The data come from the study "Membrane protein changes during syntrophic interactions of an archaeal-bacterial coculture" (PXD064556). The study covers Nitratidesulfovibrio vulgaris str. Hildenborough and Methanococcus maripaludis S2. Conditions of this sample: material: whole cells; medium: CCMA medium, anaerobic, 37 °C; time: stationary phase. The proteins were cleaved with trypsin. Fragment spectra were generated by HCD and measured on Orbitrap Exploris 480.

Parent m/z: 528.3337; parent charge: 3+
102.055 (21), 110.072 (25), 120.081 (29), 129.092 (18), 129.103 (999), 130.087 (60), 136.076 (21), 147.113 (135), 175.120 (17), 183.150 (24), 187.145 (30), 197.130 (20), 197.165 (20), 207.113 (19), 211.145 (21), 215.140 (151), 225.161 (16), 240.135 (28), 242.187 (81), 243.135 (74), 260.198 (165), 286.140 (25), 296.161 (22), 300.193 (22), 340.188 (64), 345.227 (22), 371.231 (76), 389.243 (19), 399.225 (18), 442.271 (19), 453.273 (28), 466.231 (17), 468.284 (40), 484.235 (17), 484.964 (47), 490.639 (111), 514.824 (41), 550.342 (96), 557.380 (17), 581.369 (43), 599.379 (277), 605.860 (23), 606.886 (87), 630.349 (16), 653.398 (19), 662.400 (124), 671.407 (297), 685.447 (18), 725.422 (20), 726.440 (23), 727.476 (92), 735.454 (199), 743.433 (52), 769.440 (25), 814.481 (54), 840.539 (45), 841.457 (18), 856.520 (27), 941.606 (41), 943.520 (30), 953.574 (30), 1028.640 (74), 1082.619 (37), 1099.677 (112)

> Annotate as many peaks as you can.
147.113 y1 +K, 260.198 y2 +I, 389.243 y3 +E, 599.379 y5 +PL, 300.193 y5²⁺, 727.476 y6 +K, 941.606 y8 +TL, 1028.640 y9 +S, 514.824 y9²⁺, 1099.677 y10 +A, 550.342 y10²⁺, 606.886 y11²⁺ +I, 671.407 y12²⁺ +E, 735.454 y13²⁺ +K, 490.639 y13³⁺, 242.187 b2 +IK, 371.231 b3 +E, 743.433 b7, 856.520 b8 +L, 662.400 b12²⁺, 129.103 y1-H2O, 130.087 y1-NH3, 581.369 y5-H2O, 225.161 b2-NH3, 725.422 b7-H2O, 653.398 b12-H2O²⁺, 183.150 internal PL-CO, 187.145 internal TL-CO, 197.130 internal TL-H2O, 211.145 internal PL, 215.140 internal TL, 243.135 internal EI, 340.188 internal PLE, 442.271 internal KEIA, 453.273 internal PLEI, 468.284 internal KPLE, 102.055 imm(E)

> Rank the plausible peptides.
IKEIASTLKPLEIK, probability 99%